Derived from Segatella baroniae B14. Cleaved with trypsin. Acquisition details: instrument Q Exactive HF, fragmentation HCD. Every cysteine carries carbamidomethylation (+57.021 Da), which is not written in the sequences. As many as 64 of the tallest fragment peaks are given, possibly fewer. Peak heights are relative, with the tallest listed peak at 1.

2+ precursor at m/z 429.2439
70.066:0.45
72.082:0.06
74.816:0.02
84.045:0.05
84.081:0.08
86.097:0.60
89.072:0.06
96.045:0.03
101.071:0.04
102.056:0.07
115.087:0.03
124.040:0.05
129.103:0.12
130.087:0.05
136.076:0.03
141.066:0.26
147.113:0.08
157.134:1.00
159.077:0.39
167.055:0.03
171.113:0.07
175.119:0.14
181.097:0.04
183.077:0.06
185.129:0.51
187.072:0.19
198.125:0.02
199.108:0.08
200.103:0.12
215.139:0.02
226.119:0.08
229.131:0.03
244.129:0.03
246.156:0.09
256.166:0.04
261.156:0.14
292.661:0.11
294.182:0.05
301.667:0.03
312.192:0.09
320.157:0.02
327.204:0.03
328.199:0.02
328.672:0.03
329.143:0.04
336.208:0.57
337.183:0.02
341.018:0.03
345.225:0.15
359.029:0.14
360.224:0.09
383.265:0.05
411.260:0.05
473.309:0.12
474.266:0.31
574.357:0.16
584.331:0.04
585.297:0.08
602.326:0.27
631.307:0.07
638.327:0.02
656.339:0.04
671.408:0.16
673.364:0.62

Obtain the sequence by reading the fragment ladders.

The precursor has m/z 429.2439 and charge 2+, which gives a neutral mass of 856.473 Da.

We read the y series from the C-terminus, starting from water plus a proton (19.018):
y1 175.119: +156.101 = R
y2 246.156: +71.037 = A
y3 345.225: +99.069 = V
y4 474.266: +129.041 = E
y5 602.326: +128.060 = Q
y6 673.364: +71.038 = A
Beyond the last y ion, up to the whole peptide (MH+): 184.12 = a mass that would fit A + L/I

b series, N-terminal end first, starting from the mass of a proton (1.007):
b2 185.129: +184.122 = a mass that would fit A + L/I
b3 256.166: +71.037 = A

The steps fix <gap 184.122>AQEVAR, where a mass stands for residues that they leave open.

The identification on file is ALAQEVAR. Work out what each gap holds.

184.122: AL, 184.121 by calculation
The whole peptide comes to 856.477 Da, against 856.473 measured.

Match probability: 0.99
Fragment ions:
* 72.082 = immonium V
* 84.045 = immonium E-H2O
* 86.097 = immonium L/I
* 101.071 = immonium Q
* 102.056 = immonium E
* 157.134 = a2
* 171.113 = internal VA
* 175.119 = y1
* 185.129 = b2
* 200.103 = internal AQ
* 229.131 = y2-NH3
* 246.156 = y2
* 256.166 = b3
* 292.661 = y5-H2O²⁺
* 301.667 = y5²⁺
* 328.199 = y3-NH3
* 328.672 = y6-NH3²⁺
* 329.143 = internal AQE
* 337.183 = y6²⁺
* 345.225 = y3
* 474.266 = y4
* 585.297 = y5-NH3
* 602.326 = y5
* 656.339 = y6-NH3
* 673.364 = y6
Likely also present: GEPTLVNK, charge 2, m/z 429.24; its peaks: y1 147.113, b2 187.072, y2 261.156, y3 360.224, y4 473.309, y5 574.357, y6 671.408